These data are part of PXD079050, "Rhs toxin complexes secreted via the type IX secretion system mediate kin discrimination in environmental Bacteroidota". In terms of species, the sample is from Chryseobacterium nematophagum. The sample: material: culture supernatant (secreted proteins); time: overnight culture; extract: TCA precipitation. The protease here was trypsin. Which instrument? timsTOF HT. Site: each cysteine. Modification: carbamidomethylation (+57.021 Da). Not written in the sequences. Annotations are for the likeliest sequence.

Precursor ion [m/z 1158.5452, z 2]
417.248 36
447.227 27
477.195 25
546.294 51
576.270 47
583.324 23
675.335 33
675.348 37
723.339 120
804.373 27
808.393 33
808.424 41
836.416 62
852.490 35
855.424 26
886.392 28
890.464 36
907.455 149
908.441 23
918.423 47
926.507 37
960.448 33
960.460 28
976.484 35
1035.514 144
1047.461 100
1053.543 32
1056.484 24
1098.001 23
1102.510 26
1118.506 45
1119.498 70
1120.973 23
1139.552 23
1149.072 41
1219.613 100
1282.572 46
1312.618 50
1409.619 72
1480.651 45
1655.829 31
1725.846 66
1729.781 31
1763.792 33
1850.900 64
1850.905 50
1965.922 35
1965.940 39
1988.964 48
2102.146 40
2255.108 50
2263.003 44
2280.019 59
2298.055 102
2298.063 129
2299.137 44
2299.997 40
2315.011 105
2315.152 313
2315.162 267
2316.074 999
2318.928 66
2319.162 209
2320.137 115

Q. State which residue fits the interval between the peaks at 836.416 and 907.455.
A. A difference of 71.039 is observed; it matches alanine (A), residue mass 71.037.

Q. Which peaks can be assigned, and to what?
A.
m/z 417.25: y3 +LER
m/z 546.29: y4 +E
m/z 675.34: y5 +E
m/z 804.37: y6 +E
m/z 918.42: y7 +N
m/z 1047.46: y8 +E
m/z 1118.51: y9 +A
m/z 1409.62: y11 +QY
m/z 1480.65: y12 +A
m/z 447.23: b4
m/z 576.27: b5 +E
m/z 723.34: b6 +F
m/z 836.42: b7 +L
m/z 907.46: b8 +A
m/z 1035.51: b9 +Q
m/z 808.42: a7
m/z 2316.07: parent

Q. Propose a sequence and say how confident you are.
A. AVFEEFLAQYAENEEELER [secure, 99%]

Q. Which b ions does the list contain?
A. b4, b5, b6, b7, b8 and b9.

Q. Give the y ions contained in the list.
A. y3, y4, y5, y6, y7, y8, y9, y11 and y12.

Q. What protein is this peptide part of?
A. Polyribonucleotide nucleotidyltransferase (pnp, A0A3M7TIS5), residues 278 to 296.

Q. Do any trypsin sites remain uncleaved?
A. No.